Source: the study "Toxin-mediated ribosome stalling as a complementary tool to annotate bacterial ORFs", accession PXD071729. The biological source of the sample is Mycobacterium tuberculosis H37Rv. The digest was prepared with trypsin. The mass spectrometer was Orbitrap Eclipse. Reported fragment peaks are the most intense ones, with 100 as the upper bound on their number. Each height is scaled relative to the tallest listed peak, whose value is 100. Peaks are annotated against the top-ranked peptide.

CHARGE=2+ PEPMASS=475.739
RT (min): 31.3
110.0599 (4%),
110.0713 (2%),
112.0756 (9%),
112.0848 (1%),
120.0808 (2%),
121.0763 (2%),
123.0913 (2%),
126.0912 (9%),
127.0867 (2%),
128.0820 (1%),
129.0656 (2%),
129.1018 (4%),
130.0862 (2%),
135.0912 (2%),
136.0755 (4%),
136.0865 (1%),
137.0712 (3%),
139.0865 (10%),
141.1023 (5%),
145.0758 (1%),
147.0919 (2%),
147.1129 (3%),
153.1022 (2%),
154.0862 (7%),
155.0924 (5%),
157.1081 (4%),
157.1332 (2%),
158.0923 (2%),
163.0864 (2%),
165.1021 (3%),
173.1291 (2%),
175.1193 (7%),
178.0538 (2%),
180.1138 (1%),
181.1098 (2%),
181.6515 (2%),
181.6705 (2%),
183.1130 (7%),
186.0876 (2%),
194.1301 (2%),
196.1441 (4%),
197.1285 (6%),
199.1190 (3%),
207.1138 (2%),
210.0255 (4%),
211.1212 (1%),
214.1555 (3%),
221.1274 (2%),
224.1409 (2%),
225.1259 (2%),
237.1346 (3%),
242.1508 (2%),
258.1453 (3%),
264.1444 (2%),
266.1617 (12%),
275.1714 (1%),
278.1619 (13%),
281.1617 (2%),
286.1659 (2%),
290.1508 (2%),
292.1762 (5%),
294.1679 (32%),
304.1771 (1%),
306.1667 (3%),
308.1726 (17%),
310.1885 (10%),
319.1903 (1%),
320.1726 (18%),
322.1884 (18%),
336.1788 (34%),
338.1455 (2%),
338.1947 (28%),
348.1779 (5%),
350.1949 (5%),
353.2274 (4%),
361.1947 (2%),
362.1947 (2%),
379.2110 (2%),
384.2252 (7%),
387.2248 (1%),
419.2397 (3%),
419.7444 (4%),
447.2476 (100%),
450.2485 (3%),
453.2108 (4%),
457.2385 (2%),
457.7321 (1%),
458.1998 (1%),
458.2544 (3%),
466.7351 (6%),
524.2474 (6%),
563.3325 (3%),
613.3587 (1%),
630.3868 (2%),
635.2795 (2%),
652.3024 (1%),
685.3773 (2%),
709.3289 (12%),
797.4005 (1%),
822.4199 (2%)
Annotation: 175.12 is y1 +R, 290.15 is y2 +D, 453.21 is y3 +Y, 524.25 is y4 +A, 652.30 is y5 +Q, 709.33 is y6 +G, 822.42 is y7 +L, 242.15 is b2 +QL, 157.11 is y1-H2O, 158.09 is y1-NH3, 635.28 is y5-NH3, 224.14 is b2-H2O, 225.13 is b2-NH3, 281.16 is b3-H2O, 214.16 is a2, 466.74 is precursor-H2O^2, 136.08 is immonium Y
Top hit: QLGQAYDR
P(correct): 0.90
Other possibilities: -
Modified residues: none; Explained intensity: 11%; Backbone bonds with an ion: 7 of 7; Neutral mass: 949.463 Da; Residues the ladder does not order: none
Apparently also in the isolation window: IAHQIIEK (2+), giving 147.11 is y1, 322.19 is b3, 450.25 is b4, 563.33 is b5, 630.39 is y5